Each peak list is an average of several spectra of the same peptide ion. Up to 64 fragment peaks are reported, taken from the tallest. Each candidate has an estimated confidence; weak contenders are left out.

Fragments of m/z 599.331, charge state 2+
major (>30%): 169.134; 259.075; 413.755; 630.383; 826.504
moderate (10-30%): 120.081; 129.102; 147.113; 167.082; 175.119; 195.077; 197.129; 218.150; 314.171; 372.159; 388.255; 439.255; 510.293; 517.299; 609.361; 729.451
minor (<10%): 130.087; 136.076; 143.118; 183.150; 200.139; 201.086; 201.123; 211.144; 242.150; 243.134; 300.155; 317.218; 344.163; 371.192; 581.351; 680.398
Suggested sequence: E[Glu->pyro-Glu]M[Oxidation]LPVLEAVAK
Match probability: 99%
Calculated mass: 1196.6475 Da
Intensity explained: 90%
Organism: Escherichia coli
Residues whose order the peaks leave open: E1-M2
Fragment matches: 147.113 is y1 +K; 218.150 is y2 +A; 317.218 is y3 +V; 388.255 is y4 +A; 517.299 is y5 +E; 630.383 is y6 +L; 729.451 is y7 +V; 826.504 is y8 +P; 413.755 is y8^2+; 259.075 is b2 +E[Glu->pyro-Glu]M[Oxidation]; 372.159 is b3 +L; 129.102 is y1-H2O; 130.087 is y1-NH3; 200.139 is y2-H2O; 201.123 is y2-NH3; 195.077 is b2-CH4SO; 344.163 is a3; 169.134 is int. PV-CO; 183.150 is int. LP-CO; 197.129 is int. PV; 201.086 is int. EA; 211.144 is int. LP; 242.150 is int. AVA; 243.134 is int. LE; 300.155 is int. EAV; 314.171 is int. LEA; 371.192 is int. EAVA; 439.255 is int. PVLE; 510.293 is int. PVLEA; 609.361 is int. PVLEAV

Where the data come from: The sample originates from Escherichia coli. Method used for fragmentation: HCD.